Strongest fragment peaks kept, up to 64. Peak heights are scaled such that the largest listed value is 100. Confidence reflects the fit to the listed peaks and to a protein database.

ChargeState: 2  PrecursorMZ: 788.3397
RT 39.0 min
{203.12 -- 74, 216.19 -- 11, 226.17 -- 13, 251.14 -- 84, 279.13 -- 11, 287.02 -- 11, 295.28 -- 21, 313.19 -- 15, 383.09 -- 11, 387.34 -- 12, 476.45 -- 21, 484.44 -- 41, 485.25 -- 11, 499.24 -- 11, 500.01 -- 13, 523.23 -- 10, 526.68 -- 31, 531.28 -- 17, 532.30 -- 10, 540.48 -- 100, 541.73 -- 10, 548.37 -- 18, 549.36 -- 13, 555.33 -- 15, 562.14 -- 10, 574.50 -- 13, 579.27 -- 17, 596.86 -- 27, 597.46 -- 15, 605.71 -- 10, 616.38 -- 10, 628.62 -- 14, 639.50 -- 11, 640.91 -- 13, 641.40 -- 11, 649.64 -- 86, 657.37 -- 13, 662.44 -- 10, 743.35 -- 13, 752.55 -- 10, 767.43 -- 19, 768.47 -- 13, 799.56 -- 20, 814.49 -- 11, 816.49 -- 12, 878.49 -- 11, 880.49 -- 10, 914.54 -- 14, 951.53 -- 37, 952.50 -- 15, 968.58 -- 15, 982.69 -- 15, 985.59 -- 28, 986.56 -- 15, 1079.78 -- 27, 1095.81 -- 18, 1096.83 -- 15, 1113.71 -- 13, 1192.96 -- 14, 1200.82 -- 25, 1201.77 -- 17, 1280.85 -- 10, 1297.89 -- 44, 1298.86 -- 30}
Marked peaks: a2 = 251.14, b2 = 279.13, y4 = 484.44, y4 isotope = 485.25, y5 = 555.33, b5-NH3 = 574.50, y12(2+) = 649.64, b6 = 662.44, y7 = 799.56, y8 = 914.54, y9-NH3 = 968.58, y9 = 985.59, y9 isotope = 986.56, y10 = 1113.71, y11 = 1200.82, y11 isotope = 1201.77, y12 = 1297.89, y12 isotope = 1298.86
Putative peptide: FMPSQADDEAHQLS - very high, 99%
Molecular formula: C66H98N18O25S
Calculated mass: 1574.6671 Da
Error: -1.4 ppm
Share of listed intensity explained: 37%
Bonds covered: 8 of 13

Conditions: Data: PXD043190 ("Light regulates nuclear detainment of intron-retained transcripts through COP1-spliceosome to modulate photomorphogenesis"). Sample origin: Arabidopsis thaliana. Sample details: genotype: DCS4 overexpression (Flag tag); treatment: immunoprecipitation bait DCS4 (Flag tag). Cleavage enzyme: trypsin. How were the spectra acquired? On Orbitrap Fusion, using HCD. MS2 resolution: low (0.5 m/z tolerance).